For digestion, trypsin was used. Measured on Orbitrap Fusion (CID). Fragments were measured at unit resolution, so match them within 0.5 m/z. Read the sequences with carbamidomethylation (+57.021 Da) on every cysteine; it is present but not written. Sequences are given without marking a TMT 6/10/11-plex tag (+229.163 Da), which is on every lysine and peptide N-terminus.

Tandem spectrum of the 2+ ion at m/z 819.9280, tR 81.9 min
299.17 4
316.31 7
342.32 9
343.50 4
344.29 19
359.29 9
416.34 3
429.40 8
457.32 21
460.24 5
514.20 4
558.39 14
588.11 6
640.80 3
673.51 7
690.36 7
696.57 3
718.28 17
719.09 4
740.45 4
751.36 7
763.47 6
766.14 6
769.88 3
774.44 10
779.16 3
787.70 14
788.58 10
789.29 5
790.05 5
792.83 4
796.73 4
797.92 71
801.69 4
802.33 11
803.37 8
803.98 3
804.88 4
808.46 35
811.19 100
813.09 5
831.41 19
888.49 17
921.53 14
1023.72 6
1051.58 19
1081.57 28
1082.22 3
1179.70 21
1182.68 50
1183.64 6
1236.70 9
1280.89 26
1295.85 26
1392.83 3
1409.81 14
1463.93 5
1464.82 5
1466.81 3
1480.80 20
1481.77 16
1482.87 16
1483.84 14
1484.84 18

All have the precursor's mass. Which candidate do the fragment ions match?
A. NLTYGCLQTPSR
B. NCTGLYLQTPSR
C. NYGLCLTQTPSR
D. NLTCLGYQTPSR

Choice D, NLTCLGYQTPSR. Matched b and y ions: 13 for A, 9 for B, 10 for C and 19 for D.

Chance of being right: 0.99
Annotated peaks: 316.31 a1, 342.32 y3-NH3, 344.29 b1, 359.29 y3, 429.40 a2, 457.32 b2, 460.24 y4, 558.39 b3, 690.36 a4, 718.28 b4, 719.09 b4 iso1, 751.36 y6, 808.46 y7, 811.19 precursor-H2O^2, 831.41 b5, 888.49 b6, 921.53 y8, 1051.58 b7, 1081.57 y9, 1179.70 b8, 1182.68 y10, 1183.64 y10 iso1, 1295.85 y11, 1464.82 b11